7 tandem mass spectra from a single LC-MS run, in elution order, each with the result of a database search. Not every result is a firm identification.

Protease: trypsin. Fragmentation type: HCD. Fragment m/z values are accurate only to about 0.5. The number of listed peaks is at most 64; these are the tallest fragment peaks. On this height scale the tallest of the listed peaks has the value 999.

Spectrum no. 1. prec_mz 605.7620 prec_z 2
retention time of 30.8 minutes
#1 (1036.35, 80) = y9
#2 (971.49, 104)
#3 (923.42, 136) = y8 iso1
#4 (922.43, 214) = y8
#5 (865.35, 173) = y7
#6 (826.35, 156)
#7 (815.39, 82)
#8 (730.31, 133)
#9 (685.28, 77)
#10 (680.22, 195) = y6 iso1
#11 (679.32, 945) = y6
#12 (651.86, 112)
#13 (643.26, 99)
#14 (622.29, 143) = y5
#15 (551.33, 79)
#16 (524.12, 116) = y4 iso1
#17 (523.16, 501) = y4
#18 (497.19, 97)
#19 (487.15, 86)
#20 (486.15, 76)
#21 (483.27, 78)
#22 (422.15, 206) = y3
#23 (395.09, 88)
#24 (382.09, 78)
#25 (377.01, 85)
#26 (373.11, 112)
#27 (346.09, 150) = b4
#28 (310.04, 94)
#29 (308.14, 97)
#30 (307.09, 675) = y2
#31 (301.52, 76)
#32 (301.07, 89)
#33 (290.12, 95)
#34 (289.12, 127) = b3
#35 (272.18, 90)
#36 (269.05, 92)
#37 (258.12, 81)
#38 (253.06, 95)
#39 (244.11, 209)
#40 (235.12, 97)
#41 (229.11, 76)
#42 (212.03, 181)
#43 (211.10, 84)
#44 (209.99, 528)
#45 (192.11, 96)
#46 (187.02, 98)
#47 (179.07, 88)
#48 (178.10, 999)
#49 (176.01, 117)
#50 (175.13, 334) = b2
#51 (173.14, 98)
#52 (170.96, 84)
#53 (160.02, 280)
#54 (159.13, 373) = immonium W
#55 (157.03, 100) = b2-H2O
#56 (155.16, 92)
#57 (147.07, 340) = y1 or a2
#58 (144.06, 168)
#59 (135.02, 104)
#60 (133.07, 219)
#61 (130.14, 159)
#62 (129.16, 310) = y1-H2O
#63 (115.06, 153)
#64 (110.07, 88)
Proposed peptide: SSNGWGVTDC(+57.02)K, probability 0.99

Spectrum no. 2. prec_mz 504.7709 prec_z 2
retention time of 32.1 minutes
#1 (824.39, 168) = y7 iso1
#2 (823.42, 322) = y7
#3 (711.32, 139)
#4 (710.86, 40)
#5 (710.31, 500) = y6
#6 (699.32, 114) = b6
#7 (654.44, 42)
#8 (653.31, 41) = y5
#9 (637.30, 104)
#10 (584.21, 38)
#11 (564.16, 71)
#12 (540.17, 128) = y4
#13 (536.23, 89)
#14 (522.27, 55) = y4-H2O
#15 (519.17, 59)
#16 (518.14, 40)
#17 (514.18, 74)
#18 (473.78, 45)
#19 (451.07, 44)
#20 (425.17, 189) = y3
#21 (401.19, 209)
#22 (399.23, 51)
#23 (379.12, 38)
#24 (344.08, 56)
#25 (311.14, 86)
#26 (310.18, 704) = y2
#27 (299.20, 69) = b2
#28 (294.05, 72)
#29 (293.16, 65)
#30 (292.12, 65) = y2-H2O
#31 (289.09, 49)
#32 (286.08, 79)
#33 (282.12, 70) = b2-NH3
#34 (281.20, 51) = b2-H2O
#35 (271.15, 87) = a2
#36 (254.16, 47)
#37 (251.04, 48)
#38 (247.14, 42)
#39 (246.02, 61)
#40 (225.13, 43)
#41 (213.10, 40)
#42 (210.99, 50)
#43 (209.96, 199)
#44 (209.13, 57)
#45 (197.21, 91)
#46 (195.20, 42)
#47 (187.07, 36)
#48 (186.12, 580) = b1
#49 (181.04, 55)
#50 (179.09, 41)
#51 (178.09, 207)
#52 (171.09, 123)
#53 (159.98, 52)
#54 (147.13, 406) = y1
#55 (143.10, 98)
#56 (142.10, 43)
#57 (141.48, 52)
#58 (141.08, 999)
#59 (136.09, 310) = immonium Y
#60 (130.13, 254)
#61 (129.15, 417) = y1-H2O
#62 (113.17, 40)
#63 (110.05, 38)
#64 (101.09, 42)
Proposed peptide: (+57.02)-KLGLDDYK, probability 0.65; else K(+57.02)LGLDDYK, probability 0.20

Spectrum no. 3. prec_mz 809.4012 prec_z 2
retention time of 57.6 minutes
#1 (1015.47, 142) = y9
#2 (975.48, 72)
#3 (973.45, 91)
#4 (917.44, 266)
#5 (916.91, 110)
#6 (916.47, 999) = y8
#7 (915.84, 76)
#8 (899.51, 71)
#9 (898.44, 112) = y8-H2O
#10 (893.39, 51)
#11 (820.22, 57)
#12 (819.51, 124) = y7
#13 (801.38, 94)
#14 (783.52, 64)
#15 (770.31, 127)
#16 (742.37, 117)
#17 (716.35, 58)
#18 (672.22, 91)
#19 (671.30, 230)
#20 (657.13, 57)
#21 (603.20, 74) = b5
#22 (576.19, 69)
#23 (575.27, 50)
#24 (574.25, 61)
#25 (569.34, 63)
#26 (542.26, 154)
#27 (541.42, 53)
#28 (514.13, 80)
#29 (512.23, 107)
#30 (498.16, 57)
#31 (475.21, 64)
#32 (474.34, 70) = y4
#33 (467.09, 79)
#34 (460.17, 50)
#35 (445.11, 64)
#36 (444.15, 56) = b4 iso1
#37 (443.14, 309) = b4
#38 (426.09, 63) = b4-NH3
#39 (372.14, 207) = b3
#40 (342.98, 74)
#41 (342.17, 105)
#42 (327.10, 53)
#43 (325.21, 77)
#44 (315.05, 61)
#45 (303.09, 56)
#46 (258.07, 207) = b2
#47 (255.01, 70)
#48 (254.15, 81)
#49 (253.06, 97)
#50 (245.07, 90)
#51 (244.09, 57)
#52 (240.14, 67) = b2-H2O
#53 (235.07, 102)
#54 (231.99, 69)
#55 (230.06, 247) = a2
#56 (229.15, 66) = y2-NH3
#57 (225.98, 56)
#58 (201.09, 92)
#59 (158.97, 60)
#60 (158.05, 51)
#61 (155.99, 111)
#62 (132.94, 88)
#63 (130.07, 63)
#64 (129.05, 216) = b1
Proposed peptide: (+57.02)-AENAC(+57.02)VPPFTVEVK, probability 0.60; else AE(+57.02)NAC(+57.02)VPPFTVEVK, probability 0.30

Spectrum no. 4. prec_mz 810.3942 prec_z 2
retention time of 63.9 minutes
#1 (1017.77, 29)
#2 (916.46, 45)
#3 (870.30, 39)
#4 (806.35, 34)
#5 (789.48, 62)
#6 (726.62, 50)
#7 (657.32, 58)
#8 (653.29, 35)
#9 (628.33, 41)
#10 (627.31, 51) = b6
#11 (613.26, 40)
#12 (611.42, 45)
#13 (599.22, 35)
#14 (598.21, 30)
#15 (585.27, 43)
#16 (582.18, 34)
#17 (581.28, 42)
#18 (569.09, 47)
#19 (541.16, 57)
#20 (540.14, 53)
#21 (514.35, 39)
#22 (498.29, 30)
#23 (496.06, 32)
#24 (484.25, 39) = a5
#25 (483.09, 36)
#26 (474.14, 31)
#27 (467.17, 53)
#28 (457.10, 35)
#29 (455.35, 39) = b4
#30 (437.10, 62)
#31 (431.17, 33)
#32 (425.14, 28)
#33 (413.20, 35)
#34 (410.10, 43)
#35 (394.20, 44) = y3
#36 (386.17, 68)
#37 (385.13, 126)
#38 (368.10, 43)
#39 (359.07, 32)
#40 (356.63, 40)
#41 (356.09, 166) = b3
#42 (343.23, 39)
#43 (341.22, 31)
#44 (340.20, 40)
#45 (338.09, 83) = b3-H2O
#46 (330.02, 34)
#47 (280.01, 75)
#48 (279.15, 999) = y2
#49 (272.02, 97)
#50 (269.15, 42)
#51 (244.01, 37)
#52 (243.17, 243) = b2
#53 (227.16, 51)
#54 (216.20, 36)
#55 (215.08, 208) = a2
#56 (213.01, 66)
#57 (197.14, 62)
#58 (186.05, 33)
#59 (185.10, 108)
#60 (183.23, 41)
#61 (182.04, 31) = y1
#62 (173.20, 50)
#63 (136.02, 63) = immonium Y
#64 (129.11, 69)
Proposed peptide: EILVGDVGQTVDDPY, probability 0.99

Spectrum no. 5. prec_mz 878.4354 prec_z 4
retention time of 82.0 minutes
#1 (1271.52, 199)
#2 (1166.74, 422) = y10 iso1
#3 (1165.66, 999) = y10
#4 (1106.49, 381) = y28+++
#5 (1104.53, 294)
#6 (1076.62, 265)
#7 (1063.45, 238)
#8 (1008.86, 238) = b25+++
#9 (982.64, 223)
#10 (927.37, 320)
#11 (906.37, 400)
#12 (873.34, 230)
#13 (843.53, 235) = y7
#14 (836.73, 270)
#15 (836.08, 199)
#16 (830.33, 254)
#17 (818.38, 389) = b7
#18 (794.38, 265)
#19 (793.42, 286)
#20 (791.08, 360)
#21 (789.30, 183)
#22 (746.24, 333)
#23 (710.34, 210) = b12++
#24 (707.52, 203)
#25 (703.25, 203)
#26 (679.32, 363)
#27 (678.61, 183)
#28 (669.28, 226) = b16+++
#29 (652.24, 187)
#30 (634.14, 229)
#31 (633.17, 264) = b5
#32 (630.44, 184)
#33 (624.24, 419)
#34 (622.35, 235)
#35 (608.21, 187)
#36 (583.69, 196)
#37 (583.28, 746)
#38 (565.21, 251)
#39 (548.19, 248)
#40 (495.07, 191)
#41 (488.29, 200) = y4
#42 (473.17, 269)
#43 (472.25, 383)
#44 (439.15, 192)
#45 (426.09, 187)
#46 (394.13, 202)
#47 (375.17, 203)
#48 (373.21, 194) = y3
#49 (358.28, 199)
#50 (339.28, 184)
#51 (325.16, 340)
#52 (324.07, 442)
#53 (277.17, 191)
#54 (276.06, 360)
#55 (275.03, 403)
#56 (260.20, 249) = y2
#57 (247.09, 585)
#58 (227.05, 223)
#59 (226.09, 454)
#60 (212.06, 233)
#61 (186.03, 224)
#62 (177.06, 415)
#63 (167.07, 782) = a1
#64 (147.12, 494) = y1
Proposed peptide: (+57.02)-HPPEDGKPNYLNC(+57.02)YVYGFHPPQIEIDLLK, probability 0.30; else H(+57.02)PPEDGKPNYLNC(+57.02)YVYGFHPPQIEIDLLK, probability 0.05

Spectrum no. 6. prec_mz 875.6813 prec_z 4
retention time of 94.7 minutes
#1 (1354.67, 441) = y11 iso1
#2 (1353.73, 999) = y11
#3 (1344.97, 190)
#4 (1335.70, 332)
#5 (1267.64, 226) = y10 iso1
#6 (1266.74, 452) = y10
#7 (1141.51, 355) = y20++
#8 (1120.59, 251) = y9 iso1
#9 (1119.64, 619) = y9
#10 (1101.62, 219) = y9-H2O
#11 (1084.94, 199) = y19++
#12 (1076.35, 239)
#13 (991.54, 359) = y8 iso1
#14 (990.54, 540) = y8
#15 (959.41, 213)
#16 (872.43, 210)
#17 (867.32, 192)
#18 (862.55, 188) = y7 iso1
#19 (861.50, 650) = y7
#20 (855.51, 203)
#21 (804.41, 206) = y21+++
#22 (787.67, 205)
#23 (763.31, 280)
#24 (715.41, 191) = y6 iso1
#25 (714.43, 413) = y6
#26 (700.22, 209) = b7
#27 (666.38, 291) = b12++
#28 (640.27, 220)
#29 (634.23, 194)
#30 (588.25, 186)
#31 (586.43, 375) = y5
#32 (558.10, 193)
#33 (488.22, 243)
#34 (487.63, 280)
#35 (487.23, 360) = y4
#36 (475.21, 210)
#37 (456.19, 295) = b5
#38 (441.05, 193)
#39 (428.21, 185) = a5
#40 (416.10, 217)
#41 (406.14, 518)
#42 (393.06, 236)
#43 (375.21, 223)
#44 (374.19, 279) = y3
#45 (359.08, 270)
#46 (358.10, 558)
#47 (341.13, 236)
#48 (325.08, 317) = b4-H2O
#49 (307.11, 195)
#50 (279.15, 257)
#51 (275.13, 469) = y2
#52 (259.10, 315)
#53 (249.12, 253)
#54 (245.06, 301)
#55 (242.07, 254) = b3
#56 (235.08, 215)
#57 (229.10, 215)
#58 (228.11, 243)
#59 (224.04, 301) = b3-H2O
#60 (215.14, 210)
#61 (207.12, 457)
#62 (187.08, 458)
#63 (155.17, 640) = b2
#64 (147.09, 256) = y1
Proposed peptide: GPSTLDELFEELDKN(+0.98)GDGEVSFEEFQVLVKK, probability 0.70

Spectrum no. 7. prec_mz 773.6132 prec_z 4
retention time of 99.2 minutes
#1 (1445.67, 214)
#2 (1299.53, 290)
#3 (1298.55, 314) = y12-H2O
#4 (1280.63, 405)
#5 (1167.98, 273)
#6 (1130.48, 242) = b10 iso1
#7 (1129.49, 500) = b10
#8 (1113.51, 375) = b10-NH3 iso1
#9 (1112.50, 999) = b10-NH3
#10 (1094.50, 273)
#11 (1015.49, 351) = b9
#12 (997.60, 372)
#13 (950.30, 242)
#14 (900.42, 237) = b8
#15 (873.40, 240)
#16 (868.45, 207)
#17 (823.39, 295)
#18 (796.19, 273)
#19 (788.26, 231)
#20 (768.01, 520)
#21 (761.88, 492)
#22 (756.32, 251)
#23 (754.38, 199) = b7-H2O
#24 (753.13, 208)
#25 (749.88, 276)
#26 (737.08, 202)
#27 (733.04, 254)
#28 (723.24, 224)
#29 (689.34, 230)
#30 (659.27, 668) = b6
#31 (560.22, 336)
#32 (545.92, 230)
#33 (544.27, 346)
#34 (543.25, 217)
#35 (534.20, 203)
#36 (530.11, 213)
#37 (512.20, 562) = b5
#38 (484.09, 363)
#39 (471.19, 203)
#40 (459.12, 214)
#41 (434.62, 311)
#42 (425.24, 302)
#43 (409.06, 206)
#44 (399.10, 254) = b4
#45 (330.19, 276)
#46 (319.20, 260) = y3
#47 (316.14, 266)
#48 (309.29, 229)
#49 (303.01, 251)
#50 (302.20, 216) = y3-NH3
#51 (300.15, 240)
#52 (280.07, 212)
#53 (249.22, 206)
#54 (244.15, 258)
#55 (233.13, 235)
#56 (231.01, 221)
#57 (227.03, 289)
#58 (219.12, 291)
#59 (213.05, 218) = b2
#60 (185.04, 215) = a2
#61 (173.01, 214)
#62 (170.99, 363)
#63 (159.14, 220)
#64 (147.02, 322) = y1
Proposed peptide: DPEGLFLQDNIVAEFSVDENGH(+57.02)MSATAK, probability 0.10; else DPEGLFLQDNIVAEFSVDENGHM(+57.02)SATAK, probability 0.10; else DPEGLFLQDNIVAE(+57.02)FSVDENGHMSATAK, probability 0.05